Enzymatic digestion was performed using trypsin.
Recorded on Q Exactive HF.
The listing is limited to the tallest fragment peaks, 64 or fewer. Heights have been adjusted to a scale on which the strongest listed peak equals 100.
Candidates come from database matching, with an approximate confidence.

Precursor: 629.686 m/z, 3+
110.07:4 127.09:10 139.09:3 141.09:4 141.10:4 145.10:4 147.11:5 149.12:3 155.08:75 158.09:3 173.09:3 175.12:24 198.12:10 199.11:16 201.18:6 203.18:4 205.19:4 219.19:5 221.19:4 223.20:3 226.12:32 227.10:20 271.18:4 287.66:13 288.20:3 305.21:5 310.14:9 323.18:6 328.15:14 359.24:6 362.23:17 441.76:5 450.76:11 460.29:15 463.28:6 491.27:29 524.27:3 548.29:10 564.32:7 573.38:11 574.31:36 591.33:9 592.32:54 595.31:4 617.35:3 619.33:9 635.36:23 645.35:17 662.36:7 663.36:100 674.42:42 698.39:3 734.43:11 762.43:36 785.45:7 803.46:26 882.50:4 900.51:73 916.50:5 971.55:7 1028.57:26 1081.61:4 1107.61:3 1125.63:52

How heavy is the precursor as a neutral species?
Neutral mass = 3 × (m/z − 1.00728) = 1886.036 Da.

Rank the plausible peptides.
1) (itraq8)-GETAVPGAPETLTALR [99%]

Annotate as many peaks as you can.
127.09 is PG-CO internal, 155.08 is PG internal, 158.09 is y1-NH3, 173.09 is TA internal, 175.12 is y1, 199.11 is PE-CO internal, 226.12 is PGA internal, 227.10 is PE internal, 271.18 is y2-NH3, 288.20 is y2, 310.14 is PET-H2O internal, 328.15 is PET internal, 359.24 is y3, 362.23 is b1, 441.76 is y8-H2O(2+), 450.76 is y8(2+), 460.29 is y4, 463.28 is a2, 491.27 is b2, 564.32 is a3, 574.31 is b3-H2O, 592.32 is b3, 635.36 is a4, 645.35 is b4-H2O, 663.36 is b4, 674.42 is y6, 734.43 is a5, 762.43 is b5, 785.45 is y7-H2O, 803.46 is y7, 882.50 is y8-H2O, 900.51 is y8, 916.50 is b7, 971.55 is y9, 1028.57 is y10, 1107.61 is y11-H2O, 1125.63 is y11

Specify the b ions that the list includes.
b1, b2, b3, b4, b5 and b7.